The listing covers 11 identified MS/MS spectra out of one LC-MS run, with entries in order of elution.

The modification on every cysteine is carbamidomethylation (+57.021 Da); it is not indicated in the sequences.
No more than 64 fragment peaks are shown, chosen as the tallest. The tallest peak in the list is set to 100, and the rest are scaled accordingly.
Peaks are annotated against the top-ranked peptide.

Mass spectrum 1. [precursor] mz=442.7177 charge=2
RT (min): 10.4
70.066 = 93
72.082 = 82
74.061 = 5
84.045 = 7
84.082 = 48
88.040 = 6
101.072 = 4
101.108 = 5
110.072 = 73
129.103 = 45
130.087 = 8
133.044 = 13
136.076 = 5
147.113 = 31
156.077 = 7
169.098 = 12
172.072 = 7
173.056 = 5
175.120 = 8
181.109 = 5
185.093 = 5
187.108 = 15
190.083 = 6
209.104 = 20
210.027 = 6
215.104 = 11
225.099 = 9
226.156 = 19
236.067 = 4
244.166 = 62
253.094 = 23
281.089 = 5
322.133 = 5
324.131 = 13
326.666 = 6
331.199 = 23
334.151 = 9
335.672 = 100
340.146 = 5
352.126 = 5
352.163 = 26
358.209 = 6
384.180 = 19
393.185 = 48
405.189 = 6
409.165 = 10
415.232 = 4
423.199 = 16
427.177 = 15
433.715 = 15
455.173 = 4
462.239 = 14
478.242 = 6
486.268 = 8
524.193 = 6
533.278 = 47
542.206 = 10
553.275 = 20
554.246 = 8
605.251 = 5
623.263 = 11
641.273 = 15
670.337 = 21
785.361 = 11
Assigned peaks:
70.066 → imm. P
72.082 → imm. V
84.082 → imm. K-NH3
88.040 → imm. D
101.108 → imm. K
110.072 → imm. H
129.103 → y1-H2O
130.087 → y1-NH3
147.113 → y1
181.109 → int(HA-CO)
185.093 → int(SP)
187.108 → a2
209.104 → int(HA)
215.104 → b2
225.099 → int(DH-CO)
226.156 → y2-H2O
244.166 → y2
253.094 → int(DH)
324.131 → int(DHA)
326.666 → y6-H2O^2+
331.199 → y3
334.151 → b3-H2O
335.672 → y6^2+
340.146 → int(HAM)
352.163 → b3
384.180 → y7-H2O^2+
393.185 → y7^2+
405.189 → b4-H2O
423.199 → b4
427.177 → int(HAMS)
433.715 → p-H2O^2+
455.173 → int(DHAM)
462.239 → y4
533.278 → y5
554.246 → b5
623.263 → b6-H2O
641.273 → b6
670.337 → y6
785.361 → y7
Proposed sequence: VDHAMSPK
Confidence: 0.99
Monoisotopic mass: 883.4222 Da

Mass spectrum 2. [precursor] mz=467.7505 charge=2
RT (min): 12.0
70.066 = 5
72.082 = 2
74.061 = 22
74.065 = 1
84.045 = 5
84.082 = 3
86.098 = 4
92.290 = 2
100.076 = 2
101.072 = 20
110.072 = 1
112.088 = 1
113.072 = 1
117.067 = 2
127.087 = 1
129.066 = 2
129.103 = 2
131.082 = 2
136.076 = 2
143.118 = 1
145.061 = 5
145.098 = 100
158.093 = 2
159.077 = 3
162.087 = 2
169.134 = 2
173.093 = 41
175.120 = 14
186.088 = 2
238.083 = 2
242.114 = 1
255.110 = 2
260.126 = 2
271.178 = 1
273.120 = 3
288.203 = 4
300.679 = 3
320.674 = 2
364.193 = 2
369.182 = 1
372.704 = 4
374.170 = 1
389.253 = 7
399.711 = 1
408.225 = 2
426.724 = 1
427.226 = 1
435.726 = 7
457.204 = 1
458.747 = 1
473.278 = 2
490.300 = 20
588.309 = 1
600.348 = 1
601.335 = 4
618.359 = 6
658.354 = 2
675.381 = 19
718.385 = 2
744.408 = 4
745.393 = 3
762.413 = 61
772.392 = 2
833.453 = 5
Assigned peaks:
74.061 → a1
84.045 → imm. Q-NH3
86.098 → imm. L/I
101.072 → imm. Q
112.088 → imm. R-NH3
117.067 → int(SG-CO)
131.082 → int(AS-CO)
145.061 → int(SG)
145.098 → a2
158.093 → y1-NH3
159.077 → int(AS)
173.093 → b2
175.120 → y1
186.088 → int(GQ)
242.114 → b3-H2O
255.110 → int(SGQ-H2O)
260.126 → b3
271.178 → y2-NH3
273.120 → int(SGQ)
288.203 → y2
300.679 → y5-H2O^2+
372.704 → y7-H2O^2+
374.170 → int(SGQT)
389.253 → y3
408.225 → y8-H2O^2+
458.747 → p-H2O^2+
473.278 → y4-NH3
490.300 → y4
600.348 → y5-H2O
601.335 → y5-NH3
618.359 → y5
658.354 → y6-NH3
675.381 → y6
744.408 → y7-H2O
745.393 → y7-NH3
762.413 → y7
833.453 → y8
Proposed sequence: TASGQTTIR
Confidence: 0.99
Monoisotopic mass: 933.4880 Da

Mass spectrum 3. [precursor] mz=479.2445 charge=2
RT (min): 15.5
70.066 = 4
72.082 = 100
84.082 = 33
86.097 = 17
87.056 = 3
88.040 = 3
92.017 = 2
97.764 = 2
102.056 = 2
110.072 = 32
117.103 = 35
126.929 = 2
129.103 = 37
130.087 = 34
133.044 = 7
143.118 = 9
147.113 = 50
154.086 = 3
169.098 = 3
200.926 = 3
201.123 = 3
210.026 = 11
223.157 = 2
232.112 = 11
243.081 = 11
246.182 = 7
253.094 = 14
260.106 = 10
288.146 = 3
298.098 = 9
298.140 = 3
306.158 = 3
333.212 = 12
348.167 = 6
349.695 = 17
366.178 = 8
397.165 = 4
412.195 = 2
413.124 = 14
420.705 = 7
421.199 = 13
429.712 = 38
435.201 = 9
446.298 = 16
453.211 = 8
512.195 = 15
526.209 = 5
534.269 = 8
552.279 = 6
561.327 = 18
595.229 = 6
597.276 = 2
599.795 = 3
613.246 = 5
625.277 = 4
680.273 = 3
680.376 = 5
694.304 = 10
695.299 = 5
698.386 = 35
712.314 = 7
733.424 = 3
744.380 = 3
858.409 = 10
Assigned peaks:
72.082 → imm. V
84.082 → imm. K-NH3
86.097 → imm. L/I
88.040 → imm. D
110.072 → imm. H
129.103 → y1-H2O
130.087 → y1-NH3
133.044 → imm. C(cam)
147.113 → y1
201.123 → int(IS)
232.112 → a2
246.182 → y2
253.094 → int(HD)
260.106 → b2
298.098 → int(CH)
333.212 → y3
349.695 → y6^2+
366.178 → int(HDI)
397.165 → b3
413.124 → int(CHD)
420.705 → y7-H2O^2+
421.199 → y7-NH3^2+
429.712 → y7^2+
446.298 → y4
453.211 → int(HDIS)
512.195 → b4
526.209 → int(CHDI)
561.327 → y5
625.277 → b5
680.376 → y6-H2O
694.304 → b6-H2O
698.386 → y6
712.314 → b6
858.409 → y7
Proposed sequence: VCHDISVK
Confidence: 0.99
Monoisotopic mass: 956.4750 Da

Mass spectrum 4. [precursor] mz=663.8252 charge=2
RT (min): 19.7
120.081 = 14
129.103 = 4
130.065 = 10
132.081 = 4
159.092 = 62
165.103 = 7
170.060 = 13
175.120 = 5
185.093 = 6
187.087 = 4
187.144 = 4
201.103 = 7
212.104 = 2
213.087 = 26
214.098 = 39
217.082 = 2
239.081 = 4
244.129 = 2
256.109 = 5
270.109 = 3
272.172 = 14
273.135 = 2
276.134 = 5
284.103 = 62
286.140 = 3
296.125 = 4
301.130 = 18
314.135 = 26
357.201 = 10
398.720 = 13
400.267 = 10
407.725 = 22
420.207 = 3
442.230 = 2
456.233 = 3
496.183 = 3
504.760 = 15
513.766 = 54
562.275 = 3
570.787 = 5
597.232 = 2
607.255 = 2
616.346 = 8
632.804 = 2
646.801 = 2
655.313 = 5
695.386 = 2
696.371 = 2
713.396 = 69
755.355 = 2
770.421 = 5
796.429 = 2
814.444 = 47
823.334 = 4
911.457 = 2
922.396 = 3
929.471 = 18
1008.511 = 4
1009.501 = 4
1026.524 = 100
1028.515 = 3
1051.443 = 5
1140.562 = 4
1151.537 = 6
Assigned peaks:
159.092 → imm. W
175.120 → y1
185.093 → int(PS)
212.104 → int(NP)
213.087 → int(PD)
217.082 → int(DT)
272.172 → y2
273.135 → a2
284.103 → b2-NH3
286.140 → int(TPS)
296.125 → int(PDT-H2O)
301.130 → b2
314.135 → int(PDT)
357.201 → y6^2+
398.720 → y7-H2O^2+
400.267 → y3
407.725 → y7^2+
442.230 → int(PSEK)
456.233 → y8-H2O^2+
496.183 → b4-NH3
504.760 → y9-H2O^2+
513.766 → y9^2+
562.275 → y10-NH3^2+
570.787 → y10^2+
597.232 → b5-NH3
616.346 → y5
655.313 → p-NH3^2+
695.386 → y6-H2O
696.371 → y6-NH3
713.396 → y6
796.429 → y7-H2O
814.444 → y7
911.457 → y8-H2O
929.471 → y8
1008.511 → y9-H2O
1009.501 → y9-NH3
1026.524 → y9
1140.562 → y10
Proposed sequence: WNPDTPSEKPR
Confidence: 0.99
Monoisotopic mass: 1325.6364 Da

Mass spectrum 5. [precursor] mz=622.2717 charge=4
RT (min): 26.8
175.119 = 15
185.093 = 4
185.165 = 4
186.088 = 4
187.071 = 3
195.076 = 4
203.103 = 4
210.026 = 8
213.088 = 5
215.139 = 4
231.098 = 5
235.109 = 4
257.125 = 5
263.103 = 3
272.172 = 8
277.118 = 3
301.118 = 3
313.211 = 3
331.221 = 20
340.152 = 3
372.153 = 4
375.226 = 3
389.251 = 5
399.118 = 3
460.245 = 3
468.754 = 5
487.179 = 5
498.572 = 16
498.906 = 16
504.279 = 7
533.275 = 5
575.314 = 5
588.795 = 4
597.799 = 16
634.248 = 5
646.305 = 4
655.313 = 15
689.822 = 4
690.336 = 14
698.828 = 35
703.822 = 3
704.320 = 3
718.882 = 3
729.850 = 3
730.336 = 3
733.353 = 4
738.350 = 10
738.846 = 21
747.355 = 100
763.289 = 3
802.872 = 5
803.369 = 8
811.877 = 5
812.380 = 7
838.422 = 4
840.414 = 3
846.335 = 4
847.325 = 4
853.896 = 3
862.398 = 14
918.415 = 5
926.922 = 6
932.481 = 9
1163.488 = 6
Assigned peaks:
175.119 → y1
185.093 → int(PS)
186.088 → int(GQ)
203.103 → int(ET-CO)
213.088 → int(ET-H2O)
231.098 → int(ET)
235.109 → int(DF-CO)
257.125 → b3
263.103 → int(DF)
277.118 → int(FE)
301.118 → int(GQD)
313.211 → y2-H2O
331.221 → y2
372.153 → b4
460.245 → y7-NH3^2+
468.754 → y7^2+
487.179 → b5
498.572 → y12^3+
498.906 → y12^3+ iso1
533.275 → y8^2+
588.795 → y9-H2O^2+
597.799 → y9^2+
634.248 → b6
646.305 → y10-H2O^2+
655.313 → y10^2+
689.822 → y11-H2O^2+
698.828 → y11^2+
738.350 → y12-H2O^2+
738.846 → y12-NH3^2+
747.355 → y12^2+
763.289 → b7
802.872 → y13-H2O^2+
803.369 → y13-NH3^2+
811.877 → y13^2+
812.380 → y13^2+ iso1
846.335 → b8-H2O
862.398 → y14^2+
918.415 → y15-NH3^2+
926.922 → y15^2+
Proposed sequence: AGQDDFETEPSDEENKTFDRR
Confidence: 0.99
Monoisotopic mass: 2485.0630 Da

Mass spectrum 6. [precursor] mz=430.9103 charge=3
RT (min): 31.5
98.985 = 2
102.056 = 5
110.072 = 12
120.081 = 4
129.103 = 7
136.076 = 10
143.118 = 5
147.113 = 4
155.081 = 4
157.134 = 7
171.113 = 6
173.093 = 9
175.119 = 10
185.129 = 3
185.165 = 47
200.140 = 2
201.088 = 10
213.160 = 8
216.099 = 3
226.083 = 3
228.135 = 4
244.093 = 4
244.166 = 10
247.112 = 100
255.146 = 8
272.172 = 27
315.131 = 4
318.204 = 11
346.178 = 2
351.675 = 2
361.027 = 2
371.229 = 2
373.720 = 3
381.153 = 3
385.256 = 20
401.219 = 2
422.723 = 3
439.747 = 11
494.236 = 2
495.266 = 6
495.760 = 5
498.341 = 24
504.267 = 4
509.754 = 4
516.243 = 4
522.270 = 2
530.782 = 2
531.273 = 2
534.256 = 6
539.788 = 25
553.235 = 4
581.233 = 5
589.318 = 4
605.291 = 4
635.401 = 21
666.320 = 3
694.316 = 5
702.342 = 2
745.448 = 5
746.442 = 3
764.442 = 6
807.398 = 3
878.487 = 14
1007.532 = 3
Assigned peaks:
102.056 → imm. E
110.072 → imm. H
143.118 → int(VA-CO)
171.113 → int(VA)
173.093 → int(AE-CO)
175.119 → y1
185.165 → a2
201.088 → int(AE)
213.160 → b2
216.099 → int(EN-CO)
226.083 → int(EN-H2O)
244.093 → int(EN)
255.146 → y2-NH3
272.172 → y2
315.131 → int(AEN)
318.204 → y5^2+
373.720 → y6-H2O^2+
381.153 → int(NEH)
385.256 → y3
439.747 → y7^2+
494.236 → int(NEHL)
495.266 → y8-H2O^2+
495.760 → y8-NH3^2+
498.341 → y4
504.267 → y8^2+
530.782 → y9-H2O^2+
531.273 → y9-NH3^2+
539.788 → y9^2+
589.318 → y10^2+
635.401 → y5
764.442 → y6
878.487 → y7
1007.532 → y8
Proposed sequence: LVAENEHLLPR
Confidence: 0.99
Monoisotopic mass: 1289.7092 Da

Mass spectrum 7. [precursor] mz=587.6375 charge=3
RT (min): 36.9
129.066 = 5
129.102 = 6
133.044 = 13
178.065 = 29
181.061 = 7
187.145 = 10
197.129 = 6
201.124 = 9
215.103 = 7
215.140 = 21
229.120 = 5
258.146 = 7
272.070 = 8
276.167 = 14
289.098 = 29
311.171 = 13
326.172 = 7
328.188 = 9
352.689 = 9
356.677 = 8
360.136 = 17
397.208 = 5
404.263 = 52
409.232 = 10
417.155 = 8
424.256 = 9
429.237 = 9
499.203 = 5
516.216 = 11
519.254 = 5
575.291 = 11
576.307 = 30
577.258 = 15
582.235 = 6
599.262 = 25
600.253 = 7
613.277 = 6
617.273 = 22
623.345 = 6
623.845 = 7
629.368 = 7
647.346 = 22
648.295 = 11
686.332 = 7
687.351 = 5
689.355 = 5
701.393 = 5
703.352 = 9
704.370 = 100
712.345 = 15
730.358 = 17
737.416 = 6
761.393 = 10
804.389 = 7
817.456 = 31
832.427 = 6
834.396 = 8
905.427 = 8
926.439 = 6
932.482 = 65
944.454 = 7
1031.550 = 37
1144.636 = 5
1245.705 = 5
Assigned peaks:
129.066 → int(AG)
129.102 → y1-H2O
133.044 → a1
187.145 → int(TI-CO)
197.129 → int(TI-H2O)
201.124 → int(VT)
215.103 → int(VD)
215.140 → int(TI)
229.120 → int(DL)
258.146 → int(GVT)
272.070 → b2-NH3
289.098 → b2
328.188 → int(IVD)
352.689 → y7^2+
360.136 → b3
404.263 → y3
409.232 → y8^2+
417.155 → b4
429.237 → int(TIVD)
499.203 → b5-NH3
576.307 → y5
599.262 → b6-H2O
617.273 → b6
623.345 → y12^2+
623.845 → y12^2+ iso1
647.346 → y6
687.351 → y7-NH3
701.393 → y14^2+
704.370 → y7
712.345 → b7-H2O
730.358 → b7
817.456 → y8
926.439 → b9-H2O
932.482 → y9
944.454 → b9
1031.550 → y10
1144.636 → y11
Proposed sequence: CQAGVTIVDLGAGDTRK
Confidence: 0.99
Monoisotopic mass: 1759.8887 Da

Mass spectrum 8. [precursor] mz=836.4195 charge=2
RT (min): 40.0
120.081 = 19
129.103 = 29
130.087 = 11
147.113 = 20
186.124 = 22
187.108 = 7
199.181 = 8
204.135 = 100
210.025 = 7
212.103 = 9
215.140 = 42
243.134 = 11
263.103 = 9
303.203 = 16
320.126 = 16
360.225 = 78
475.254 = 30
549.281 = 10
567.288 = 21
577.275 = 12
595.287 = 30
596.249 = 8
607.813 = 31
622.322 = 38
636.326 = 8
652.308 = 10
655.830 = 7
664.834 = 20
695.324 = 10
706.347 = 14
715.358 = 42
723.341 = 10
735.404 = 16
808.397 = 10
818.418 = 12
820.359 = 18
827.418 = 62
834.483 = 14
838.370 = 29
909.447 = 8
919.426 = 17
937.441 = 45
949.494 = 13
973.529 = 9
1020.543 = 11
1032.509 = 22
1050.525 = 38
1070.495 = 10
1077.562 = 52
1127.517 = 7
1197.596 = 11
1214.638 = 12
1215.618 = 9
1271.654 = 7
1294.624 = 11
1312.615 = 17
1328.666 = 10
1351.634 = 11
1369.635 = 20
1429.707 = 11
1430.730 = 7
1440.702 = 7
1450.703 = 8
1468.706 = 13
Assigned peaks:
120.081 → imm. F
129.103 → y1-H2O
130.087 → y1-NH3
147.113 → y1
186.124 → y2-H2O
187.108 → y2-NH3
204.135 → y2
215.140 → a2
243.134 → b2
263.103 → int(FD)
303.203 → y3
320.126 → int(FDG)
360.225 → y4
475.254 → y5
567.288 → a6
577.275 → b6-H2O
595.287 → b6
607.813 → y12^2+
622.322 → y6
636.326 → y13^2+
652.308 → b7
655.830 → y14-H2O^2+
664.834 → y14^2+
706.347 → y15-H2O^2+
715.358 → y15^2+
723.341 → b8
735.404 → y7
820.359 → b9-H2O
827.418 → p-H2O^2+
834.483 → y8
838.370 → b9
909.447 → a10
919.426 → b10-H2O
937.441 → b10
949.494 → y9
1020.543 → y10
1032.509 → b11-H2O
1050.525 → b11
1077.562 → y11
1197.596 → b12
1271.654 → y13
1294.624 → b13-H2O
1312.615 → b13
1328.666 → y14
1351.634 → b14-H2O
1369.635 → b14
1429.707 → y15
1450.703 → b15-H2O
1468.706 → b15
Proposed sequence: EITGGHGADVIFDGVGK
Confidence: 0.99
Monoisotopic mass: 1670.8264 Da

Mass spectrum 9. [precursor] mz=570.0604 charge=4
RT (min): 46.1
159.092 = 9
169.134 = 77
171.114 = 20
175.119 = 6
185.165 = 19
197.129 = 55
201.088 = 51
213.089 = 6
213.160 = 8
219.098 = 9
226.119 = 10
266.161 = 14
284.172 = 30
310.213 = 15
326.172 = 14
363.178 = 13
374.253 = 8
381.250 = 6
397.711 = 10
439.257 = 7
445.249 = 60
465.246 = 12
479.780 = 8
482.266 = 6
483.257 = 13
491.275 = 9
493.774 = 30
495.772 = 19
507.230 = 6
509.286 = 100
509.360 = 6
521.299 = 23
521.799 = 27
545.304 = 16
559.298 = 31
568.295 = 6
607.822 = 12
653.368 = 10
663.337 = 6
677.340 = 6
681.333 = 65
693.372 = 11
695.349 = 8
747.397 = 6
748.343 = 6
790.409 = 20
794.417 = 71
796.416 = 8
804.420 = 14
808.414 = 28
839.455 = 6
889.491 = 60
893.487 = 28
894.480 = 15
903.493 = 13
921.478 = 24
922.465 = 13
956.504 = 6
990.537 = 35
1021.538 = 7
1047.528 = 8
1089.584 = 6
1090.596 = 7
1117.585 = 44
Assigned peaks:
171.114 → b2
266.161 → y2-H2O
284.172 → y2
310.213 → int(PVI)
363.178 → int(PQH)
381.250 → int(APVI)
397.711 → y7^2+
491.275 → y4-H2O
495.772 → y9^2+
509.286 → y4
521.299 → b12-H2O^2+
521.799 → b12-H2O^2+ iso1
681.333 → y6
695.349 → y14^2+
794.417 → y7
893.487 → y8
990.537 → y9
1089.584 → y22^2+
Proposed sequence: VAPVIALSHGGGPMPVLGDPQHK
Confidence: 0.90
Monoisotopic mass: 2276.2100 Da

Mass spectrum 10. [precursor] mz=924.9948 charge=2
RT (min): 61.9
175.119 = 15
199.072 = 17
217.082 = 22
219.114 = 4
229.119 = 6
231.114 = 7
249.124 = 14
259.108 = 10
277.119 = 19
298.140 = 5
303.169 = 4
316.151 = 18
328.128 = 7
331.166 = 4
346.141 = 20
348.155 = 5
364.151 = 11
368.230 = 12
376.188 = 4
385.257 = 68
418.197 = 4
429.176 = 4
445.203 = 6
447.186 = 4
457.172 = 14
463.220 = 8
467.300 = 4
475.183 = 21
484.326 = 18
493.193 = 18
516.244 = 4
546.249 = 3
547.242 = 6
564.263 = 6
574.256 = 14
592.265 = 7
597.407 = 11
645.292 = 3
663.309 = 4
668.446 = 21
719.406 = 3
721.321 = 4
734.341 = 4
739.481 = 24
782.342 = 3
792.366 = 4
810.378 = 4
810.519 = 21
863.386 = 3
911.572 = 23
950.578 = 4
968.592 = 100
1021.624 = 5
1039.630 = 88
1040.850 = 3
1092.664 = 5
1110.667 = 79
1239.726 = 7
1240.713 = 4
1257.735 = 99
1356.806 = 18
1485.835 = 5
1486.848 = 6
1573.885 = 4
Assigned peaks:
175.119 → y1
199.072 → int(SE-H2O)
217.082 → int(SE)
219.114 → int(FA)
229.119 → int(EV)
249.124 → a2
259.108 → b2-H2O
277.119 → b2
298.140 → int(SEV-H2O)
316.151 → int(SEV)
346.141 → b3-H2O
364.151 → b3
368.230 → y3-NH3
376.188 → int(EVF)
385.257 → y3
463.220 → int(FSEV)
467.300 → y4-NH3
475.183 → b4-H2O
484.326 → y4
493.193 → b4
574.256 → b5-H2O
592.265 → b5
597.407 → y5
668.446 → y6
721.321 → b6-H2O
739.481 → y7
792.366 → b7-H2O
810.378 → b7
810.519 → y8
863.386 → b8-H2O
911.572 → y9
950.578 → y10-H2O
968.592 → y10
1021.624 → y11-H2O
1039.630 → y11
1092.664 → y12-H2O
1110.667 → y12
1239.726 → y13-H2O
1240.713 → y13-NH3
1257.735 → y13
1356.806 → y14
1485.835 → y15
1486.848 → y15 iso1
Proposed sequence: EFSEVFAAGTAAALVPIR
Confidence: 0.99
Monoisotopic mass: 1847.9781 Da

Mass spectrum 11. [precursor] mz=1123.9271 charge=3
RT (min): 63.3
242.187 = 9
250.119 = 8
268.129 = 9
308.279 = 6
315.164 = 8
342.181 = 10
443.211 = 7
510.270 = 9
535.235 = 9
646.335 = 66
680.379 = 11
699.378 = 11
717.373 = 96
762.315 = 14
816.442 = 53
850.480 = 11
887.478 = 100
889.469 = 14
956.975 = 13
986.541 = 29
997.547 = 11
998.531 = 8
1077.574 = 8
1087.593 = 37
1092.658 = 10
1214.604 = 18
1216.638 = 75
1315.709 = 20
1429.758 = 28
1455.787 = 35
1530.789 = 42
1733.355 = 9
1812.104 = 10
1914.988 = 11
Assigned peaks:
242.187 → b2
315.164 → int(VTN)
342.181 → int(PPF)
510.270 → int(PPFPA)
646.335 → y5
717.373 → y6
816.442 → y7
887.478 → y8
986.541 → y9
1077.574 → b21^2+
1087.593 → y10
1216.638 → y11
1315.709 → y12
1429.758 → y13
1455.787 → b14
1530.789 → y14
1914.988 → y18
Proposed sequence: LKPPFPAAVGLFGCPSTVTNVETVAVAPTICR
Confidence: 0.90
Monoisotopic mass: 3368.7625 Da

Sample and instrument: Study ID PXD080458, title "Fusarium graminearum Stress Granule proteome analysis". Sample: Fusarium graminearum. Sample conditions: extract: stress granule-enriched fraction. The digestion used trypsin. Spectrometer: Q Exactive.